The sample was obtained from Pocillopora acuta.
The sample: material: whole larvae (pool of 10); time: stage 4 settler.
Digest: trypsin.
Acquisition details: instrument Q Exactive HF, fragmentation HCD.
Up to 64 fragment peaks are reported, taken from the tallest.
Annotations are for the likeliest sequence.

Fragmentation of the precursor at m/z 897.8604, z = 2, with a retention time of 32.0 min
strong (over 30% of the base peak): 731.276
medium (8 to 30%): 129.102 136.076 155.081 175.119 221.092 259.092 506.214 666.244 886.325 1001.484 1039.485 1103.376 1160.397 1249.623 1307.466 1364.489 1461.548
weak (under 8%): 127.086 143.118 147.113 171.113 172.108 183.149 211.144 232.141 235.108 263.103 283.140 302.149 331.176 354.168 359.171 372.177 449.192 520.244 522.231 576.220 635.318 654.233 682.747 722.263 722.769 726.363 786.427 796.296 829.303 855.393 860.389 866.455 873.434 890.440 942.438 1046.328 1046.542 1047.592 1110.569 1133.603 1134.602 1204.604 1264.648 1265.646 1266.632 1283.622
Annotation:
internal PG-CO 127.086
imm Y 136.076
internal GI-CO 143.118
internal PG 155.081
internal GI 171.113
y1 175.119
internal IP-CO 183.149
internal IP 211.144
b2 221.092
y2 232.141
internal PGF 302.149
internal PGFG 359.171
y4 449.192
y5 506.214
internal PGFGGC(+57.02) 576.220
b6 635.318
y12++ 654.233
y6 666.244
y13++ 682.747
y14-NH3++ 722.769
y14++ 731.276
y7 829.303
y8 886.325
y10 1103.376
y11 1160.397
y12 1307.466
y13 1364.489
y14 1461.548
Top hit: YGIPGFGGC(+57.02)GYC(+57.02)GGC(+57.02)GR [very high]
Theoretical neutral mass: 1793.7072 Da
Explained intensity: 66%
Bonds covered: 13 of 16
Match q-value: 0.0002
Precursor neutral mass: 1793.706 Da
Order not fixed by the main ion series: Y1-G2, G8-C9, G14-C15